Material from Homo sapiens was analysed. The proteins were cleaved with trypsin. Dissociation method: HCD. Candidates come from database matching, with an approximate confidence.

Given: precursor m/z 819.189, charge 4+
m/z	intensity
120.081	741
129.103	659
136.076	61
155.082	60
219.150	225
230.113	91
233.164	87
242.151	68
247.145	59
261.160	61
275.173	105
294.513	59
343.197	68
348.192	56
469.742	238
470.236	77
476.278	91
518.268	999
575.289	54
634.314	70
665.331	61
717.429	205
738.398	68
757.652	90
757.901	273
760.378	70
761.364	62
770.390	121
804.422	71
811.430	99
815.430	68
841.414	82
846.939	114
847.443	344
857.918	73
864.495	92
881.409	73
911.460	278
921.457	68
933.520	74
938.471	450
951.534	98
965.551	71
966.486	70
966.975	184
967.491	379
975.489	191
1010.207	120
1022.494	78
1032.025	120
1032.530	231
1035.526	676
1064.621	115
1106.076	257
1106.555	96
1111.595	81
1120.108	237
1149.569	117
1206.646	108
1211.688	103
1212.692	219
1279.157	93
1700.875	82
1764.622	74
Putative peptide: FVKTQLFSLFIQEAEKSKNPPAGYFQQK (secure, 99%)
PTMs: none
Molecular formula: C154H233N37O42
Monoisotopic mass: 3272.7234 Da
Peak labels:
imm. F 120.081
y1-H2O 129.103
imm. Y 136.076
a2 219.150
int(TQ) 230.113
int(LF-CO) 233.164
int(QL) 242.151
b2 247.145
int(LF) 261.160
y2 275.173
int(TQL) 343.197
int(LFS) 348.192
y8^2 469.742
b4 476.278
y9^2 518.268
y10^2 575.289
b6 717.429
y13-NH3^2 738.398
y26^4 757.652
y26^4 M+1 757.901
y6 770.390
y14^2 811.430
y7 841.414
y15^2 846.939
b7 864.495
y16^2 911.460
y8-NH3 921.457
b8-H2O 933.520
y8 938.471
b8 951.534
y17-H2O^2 966.486
y17-NH3^2 966.975
y17^2 975.489
y18^2 1032.025
y18^2 M+1 1032.530
y9 1035.526
b9 1064.621
b19-NH3^2 1111.595
b19^2 1120.108
y10 1149.569
b10 1211.688
y22^2 1279.157